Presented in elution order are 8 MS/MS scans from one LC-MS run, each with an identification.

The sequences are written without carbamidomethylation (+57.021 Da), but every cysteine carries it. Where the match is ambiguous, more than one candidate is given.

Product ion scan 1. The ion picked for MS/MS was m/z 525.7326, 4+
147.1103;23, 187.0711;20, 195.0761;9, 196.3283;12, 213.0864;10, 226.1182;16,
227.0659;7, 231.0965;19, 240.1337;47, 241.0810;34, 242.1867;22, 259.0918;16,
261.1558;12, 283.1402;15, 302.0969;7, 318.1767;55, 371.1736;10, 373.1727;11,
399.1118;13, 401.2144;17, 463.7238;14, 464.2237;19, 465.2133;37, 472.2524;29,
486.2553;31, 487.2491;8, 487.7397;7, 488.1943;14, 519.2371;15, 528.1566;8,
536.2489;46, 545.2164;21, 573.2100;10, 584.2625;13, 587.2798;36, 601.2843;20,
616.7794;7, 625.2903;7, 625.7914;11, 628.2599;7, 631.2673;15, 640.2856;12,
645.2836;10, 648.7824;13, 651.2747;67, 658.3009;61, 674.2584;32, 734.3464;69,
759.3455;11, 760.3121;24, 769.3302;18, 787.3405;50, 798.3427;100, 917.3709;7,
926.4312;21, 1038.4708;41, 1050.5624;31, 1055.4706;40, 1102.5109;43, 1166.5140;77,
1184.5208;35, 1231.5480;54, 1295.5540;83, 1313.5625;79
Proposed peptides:
* LKEDDGEEEEKFDAM(+15.99)GNK | 99%
Modifications: oxidation on M15
Formula: C86H134N22O37S
Explained intensity: 73%
Cleavages seen: 15 of 17
Peak assignments: y7 (798.3427); y11-H2O (1295.5540); y11 (1313.5625); y10-H2O (1166.5140); y7-CH4SO (734.3464); y6 (651.2747); b6 (658.3009); y3 (318.1767); b7 (787.3405); y5 (536.2489); y9-NH3 (1038.4708); y9 (1055.4706); y4 (465.2133); y6-CH4SO (587.2798); y10 (1184.5208); int. EE-H2O (241.0810); b4 (486.2553); y5-CH4SO (472.2524); y1 (147.1103); b2 (242.1867); y8 (926.4312); b5 (601.2843); int. GE (187.0711); int. EE-CO (231.0965); b7-H2O (769.3302); y4-CH4SO (401.2144); int. EE (259.0918); y9-H2O^2 (519.2371); y8^2 (463.7238); int. KEDD (488.1943); b5-NH3 (584.2625); y11-NH3^2 (648.7824); y2 (261.1558); b6-H2O (640.2856); int. KED (373.1727); a7 (759.3455); int. DGE (302.0969)

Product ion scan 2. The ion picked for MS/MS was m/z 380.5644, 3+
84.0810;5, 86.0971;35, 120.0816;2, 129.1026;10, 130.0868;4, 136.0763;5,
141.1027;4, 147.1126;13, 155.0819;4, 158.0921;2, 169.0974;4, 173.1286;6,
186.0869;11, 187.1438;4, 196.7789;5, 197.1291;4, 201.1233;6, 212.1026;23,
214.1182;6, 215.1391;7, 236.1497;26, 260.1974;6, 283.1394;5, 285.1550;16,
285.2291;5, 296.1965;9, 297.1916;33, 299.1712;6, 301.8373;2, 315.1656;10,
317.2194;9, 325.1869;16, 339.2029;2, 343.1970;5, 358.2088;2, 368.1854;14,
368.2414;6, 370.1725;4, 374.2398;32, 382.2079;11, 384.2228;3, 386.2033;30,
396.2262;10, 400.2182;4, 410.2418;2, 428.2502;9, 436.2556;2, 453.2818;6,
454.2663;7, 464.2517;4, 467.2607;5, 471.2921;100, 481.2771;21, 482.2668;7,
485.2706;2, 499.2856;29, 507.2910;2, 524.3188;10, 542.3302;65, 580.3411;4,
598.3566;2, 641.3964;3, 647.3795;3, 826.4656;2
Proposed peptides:
* ITVNAVAPGGIK | 99%
Modifications: none
Formula: C51H90N14O15
Explained intensity: 78%
Cleavages seen: 9 of 11
Peak assignments: y5 (471.2921); y6 (542.3302); imm(L/I) (86.0971); y4 (374.2398); int. TVNA (386.2033); b5 (499.2856); y5^2 (236.1497); int. PGG (212.1026); b5-H2O (481.2771); int. VAPG (325.1869); int. VNA (285.1550); y1 (147.1126); int. NA (186.0869); y1-H2O (129.1026); int. TVN (315.1656); b3-H2O (296.1965); b4 (428.2502); y3 (317.2194); b2 (215.1391); y5-NH3 (454.2663); int. TV (201.1233); int. TV-CO (173.1286); int. VN (214.1182); y2 (260.1974); imm(K-NH3) (84.0810); int. APGG (283.1394); a2 (187.1438); int. AP (169.0974); int. AP-CO (141.1027); y1-NH3 (130.0868); b6-H2O (580.3411); int. PG (155.0819); b2-H2O (197.1291); y7 (641.3964); int. VNAV (384.2228); int. NA-CO (158.0921); b6 (598.3566); int. AVAP (339.2029); b4-H2O (410.2418)

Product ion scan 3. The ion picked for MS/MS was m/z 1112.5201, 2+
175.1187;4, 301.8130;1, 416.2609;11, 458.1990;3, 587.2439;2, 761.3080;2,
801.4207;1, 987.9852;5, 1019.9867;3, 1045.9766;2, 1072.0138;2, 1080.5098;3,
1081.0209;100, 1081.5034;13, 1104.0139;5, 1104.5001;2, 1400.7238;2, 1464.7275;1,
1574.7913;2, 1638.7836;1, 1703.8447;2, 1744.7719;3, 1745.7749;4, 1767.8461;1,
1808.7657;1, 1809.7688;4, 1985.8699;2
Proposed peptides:
* ADRDESSPYAAM(+15.99)LAAQDVAAR | 90%
Modifications: oxidation on M12
Formula: C91H146N28O35S
Explained intensity: 20%
Cleavages seen: 6 of 20
Peak assignments: y4 (416.2609); precursor-NH3^2 (1104.0139); b17-CH4SO isotope (1745.7749); y1 (175.1187); b4 (458.1990); b17-CH4SO (1744.7719); b5 (587.2439); b7 (761.3080); y8 (801.4207); b17 (1808.7657)

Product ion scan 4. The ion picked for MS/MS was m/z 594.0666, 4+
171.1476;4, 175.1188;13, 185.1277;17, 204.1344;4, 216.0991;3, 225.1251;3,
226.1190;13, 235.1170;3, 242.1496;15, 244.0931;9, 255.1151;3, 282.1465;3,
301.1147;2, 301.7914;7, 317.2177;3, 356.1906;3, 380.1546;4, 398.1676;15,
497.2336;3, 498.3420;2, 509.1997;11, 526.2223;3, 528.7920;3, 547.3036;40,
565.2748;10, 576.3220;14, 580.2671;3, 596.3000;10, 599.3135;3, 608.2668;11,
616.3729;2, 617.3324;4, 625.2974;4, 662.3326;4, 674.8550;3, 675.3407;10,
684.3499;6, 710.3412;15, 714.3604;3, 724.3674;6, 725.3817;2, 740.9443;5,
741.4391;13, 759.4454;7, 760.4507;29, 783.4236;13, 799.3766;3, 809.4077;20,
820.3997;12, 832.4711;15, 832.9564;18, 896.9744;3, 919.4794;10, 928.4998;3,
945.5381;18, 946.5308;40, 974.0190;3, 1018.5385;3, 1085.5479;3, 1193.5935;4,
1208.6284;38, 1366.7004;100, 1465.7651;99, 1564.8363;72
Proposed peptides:
* ALQDGPQVVVGTPGRVHDMIQR | 90%
Modifications: none
Formula: C101H169N33O31S
Explained intensity: 63%
Cleavages seen: 10 of 21
Peak assignments: y12 (1366.7004); y13 (1465.7651); y14 (1564.8363); y4 (547.3036); y10 (1208.6284); b8 (809.4077); b2 (185.1277); int. LQ (242.1496); b7 (710.3412); int. QDGP (398.1676); y15^2 (832.4711); int. PQ (226.1190); y1 (175.1188); y12-NH3^2 (675.3407); y10-NH3^2 (596.3000); int. QD (244.0931); y5 (662.3326); y6 (799.3766); int. QD-CO (216.0991); y12-H2O^2 (674.8550); int. QDG (301.1147)

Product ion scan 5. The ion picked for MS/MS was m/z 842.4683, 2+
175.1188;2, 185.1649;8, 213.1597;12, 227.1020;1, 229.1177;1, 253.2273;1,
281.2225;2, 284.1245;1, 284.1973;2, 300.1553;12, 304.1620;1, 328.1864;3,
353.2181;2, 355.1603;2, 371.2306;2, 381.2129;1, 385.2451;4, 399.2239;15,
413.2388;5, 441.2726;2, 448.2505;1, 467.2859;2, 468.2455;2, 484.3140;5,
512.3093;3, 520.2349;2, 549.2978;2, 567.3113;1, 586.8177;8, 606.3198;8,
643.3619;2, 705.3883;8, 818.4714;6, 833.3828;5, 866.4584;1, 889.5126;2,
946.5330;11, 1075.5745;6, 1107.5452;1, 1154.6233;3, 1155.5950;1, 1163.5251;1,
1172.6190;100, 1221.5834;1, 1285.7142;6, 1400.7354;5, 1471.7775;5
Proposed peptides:
* VLADLPEGAIVGTSSVR | 99%
Modifications: none
Formula: C73H126N20O25
Explained intensity: 90%
Cleavages seen: 13 of 16
Peak assignments: y12 (1172.6190); b4 (399.2239); b2 (213.1597); int. LAD (300.1553); y10 (946.5330); a2 (185.1649); y6 (606.3198); y7 (705.3883); y12^2 (586.8177); y13 (1285.7142); y8 (818.4714); y11 (1075.5745); y15 (1471.7775); a5 (484.3140); int. LADL (413.2388); y14 (1400.7354); y12-H2O (1154.6233); b5 (512.3093); y9 (889.5126); int. PEGAI (468.2455); y1 (175.1188); b3 (284.1973); int. PEGA (355.1603); y13^2 (643.3619); a4 (371.2306); y5 (549.2978); int. PE (227.1020); int. DL (229.1177); int. PEGAIV (567.3113); y12-NH3 (1155.5950); b9 (866.4584); y4 (448.2505); b4-H2O (381.2129); int. PEG (284.1245)

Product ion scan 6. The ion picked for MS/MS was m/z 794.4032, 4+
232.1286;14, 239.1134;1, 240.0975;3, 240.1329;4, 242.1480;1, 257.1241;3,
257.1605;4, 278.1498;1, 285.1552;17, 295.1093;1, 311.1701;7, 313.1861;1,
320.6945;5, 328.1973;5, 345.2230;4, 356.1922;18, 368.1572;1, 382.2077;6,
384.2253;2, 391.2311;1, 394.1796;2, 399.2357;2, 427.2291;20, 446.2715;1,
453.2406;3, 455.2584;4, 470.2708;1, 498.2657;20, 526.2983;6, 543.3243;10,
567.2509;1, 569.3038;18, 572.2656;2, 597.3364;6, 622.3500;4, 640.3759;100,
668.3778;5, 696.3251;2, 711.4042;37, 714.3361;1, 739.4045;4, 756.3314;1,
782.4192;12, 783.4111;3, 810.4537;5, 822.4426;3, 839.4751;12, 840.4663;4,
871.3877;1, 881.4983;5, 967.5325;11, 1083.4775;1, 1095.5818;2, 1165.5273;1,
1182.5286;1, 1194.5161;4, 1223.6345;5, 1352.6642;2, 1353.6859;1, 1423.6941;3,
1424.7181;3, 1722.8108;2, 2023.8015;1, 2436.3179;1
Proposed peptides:
* AAAAAAAAAAAVAAGDSAVNGQAEQQQQAPPTIGR | 99%
Modifications: none
Formula: C131H216N44O48
Explained intensity: 73%
Cleavages seen: 16 of 34
Peak assignments: y6 (640.3759); y7 (711.4042); b6 (427.2291); b7 (498.2657); b8 (569.3038); b5 (356.1922); b4 (285.1552); b11 (782.4192); y8 (839.4751); y9 (967.5325); y5 (543.3243); y5-NH3 (526.2983); y11 (1223.6345); y3-NH3 (328.1973); y6^2 (320.6945); a4 (257.1605); y3 (345.2230); int. QQ (257.1241); y8-NH3 (822.4426); y10 (1095.5818); a6 (399.2357); b18 (1353.6859); int. AAAV (313.1861); y4 (446.2715); a7 (470.2708); int. AAV (242.1480)

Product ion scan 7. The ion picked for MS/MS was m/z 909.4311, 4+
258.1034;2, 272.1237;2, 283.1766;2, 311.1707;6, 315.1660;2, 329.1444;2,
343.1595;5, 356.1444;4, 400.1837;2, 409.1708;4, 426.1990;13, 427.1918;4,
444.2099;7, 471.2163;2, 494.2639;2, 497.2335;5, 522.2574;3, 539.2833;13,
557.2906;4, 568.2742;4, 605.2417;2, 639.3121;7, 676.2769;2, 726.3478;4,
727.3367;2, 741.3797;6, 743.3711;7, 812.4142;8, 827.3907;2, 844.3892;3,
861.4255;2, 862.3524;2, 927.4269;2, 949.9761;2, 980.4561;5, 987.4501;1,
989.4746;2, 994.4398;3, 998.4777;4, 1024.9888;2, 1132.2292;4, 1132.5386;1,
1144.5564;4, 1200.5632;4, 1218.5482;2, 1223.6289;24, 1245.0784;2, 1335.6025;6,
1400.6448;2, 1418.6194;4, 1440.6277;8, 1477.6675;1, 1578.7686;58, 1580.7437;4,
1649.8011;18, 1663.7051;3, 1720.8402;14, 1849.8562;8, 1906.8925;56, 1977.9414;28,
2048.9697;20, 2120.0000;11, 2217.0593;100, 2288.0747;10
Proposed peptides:
* DNLTLWTSSEAEAPAAAGEAAPEEPKADAPAAEEPK | 99%
Modifications: none
Formula: C156H240N40O60
Explained intensity: 86%
Cleavages seen: 20 of 35
Peak assignments: y23 (2217.0593); y15 (1578.7686); y19 (1906.8925); y20 (1977.9414); y12 (1223.6289); y21 (2048.9697); y16 (1649.8011); y17 (1720.8402); b5-H2O (539.2833); b4-H2O (426.1990); y22 (2120.0000); y24 (2288.0747); y8 (812.4142); y18 (1849.8562); b6 (743.3711); b4 (444.2099); y7 (741.3797); int. APAA (311.1707); b3 (343.1595); int. PAAAGE (497.2335); y10-H2O (980.4561); b11-H2O (1200.5632); y24^2 (1144.5564); b6-NH3 (726.3478); b5 (557.2906); b13 (1418.6194); int. PEE (356.1444); y10 (998.4777); y9 (927.4269); b7-NH3 (827.3907); y21^2 (1024.9888); int. AEA (272.1237); int. AAGE (329.1444); b13-H2O (1400.6448); b11 (1218.5482); a3 (315.1660); y20^2 (989.4746)

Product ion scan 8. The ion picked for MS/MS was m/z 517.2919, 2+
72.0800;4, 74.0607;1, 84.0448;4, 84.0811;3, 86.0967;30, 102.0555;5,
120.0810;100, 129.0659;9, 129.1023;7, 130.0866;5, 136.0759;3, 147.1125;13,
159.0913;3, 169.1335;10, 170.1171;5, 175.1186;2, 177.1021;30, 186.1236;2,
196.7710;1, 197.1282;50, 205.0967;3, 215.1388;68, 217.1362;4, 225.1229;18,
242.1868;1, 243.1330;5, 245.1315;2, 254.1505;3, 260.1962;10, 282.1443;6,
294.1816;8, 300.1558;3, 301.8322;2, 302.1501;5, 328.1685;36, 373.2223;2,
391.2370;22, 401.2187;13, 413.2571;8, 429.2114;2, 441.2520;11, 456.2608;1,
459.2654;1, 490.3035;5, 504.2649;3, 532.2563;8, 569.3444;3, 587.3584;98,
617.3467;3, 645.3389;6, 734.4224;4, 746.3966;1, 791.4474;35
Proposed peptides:
* EIGFPVMIK | 99%
Modifications: none
Formula: C49H80N10O12S
Explained intensity: 90%
Cleavages seen: 7 of 8
Peak assignments: imm(F) (120.0810); y5 (587.3584); a2 (215.1388); int. PV (197.1282); int. PVM (328.1685); y7 (791.4474); imm(L/I) (86.0967); int. GF-CO (177.1021); y3 (391.2370); b2-H2O (225.1229); y1 (147.1125); int. GFPV (401.2187); int. PVMI (441.2520); y2 (260.1962); int. PV-CO (169.1335); y5^2 (294.1816); y1-H2O (129.1023); b3-H2O (282.1443); b2 (243.1330); int. GFP (302.1501); a1 (102.0555); y1-NH3 (130.0866); y4 (490.3035); imm(V) (72.0800); y6 (734.4224); imm(E-H2O) (84.0448); int. MI-CO (217.1362); b3 (300.1558); int. GF (205.0967); imm(K-NH3) (84.0811); int. MI (245.1315); b4-H2O (429.2114); y2-H2O (242.1868)

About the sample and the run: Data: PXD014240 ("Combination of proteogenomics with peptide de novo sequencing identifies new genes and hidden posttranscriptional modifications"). Sample origin: Sordaria macrospora. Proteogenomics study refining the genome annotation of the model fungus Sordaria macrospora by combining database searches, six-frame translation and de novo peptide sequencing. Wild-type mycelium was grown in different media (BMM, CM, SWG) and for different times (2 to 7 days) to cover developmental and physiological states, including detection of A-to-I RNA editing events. Sample details: strain: R19027 (wild type); genotype: wild type; genome: PRJNA391581; material: mycelium; time: 7 days; medium: BMM liquid medium; method: trypsin digestion, pH 8. Digested with trypsin.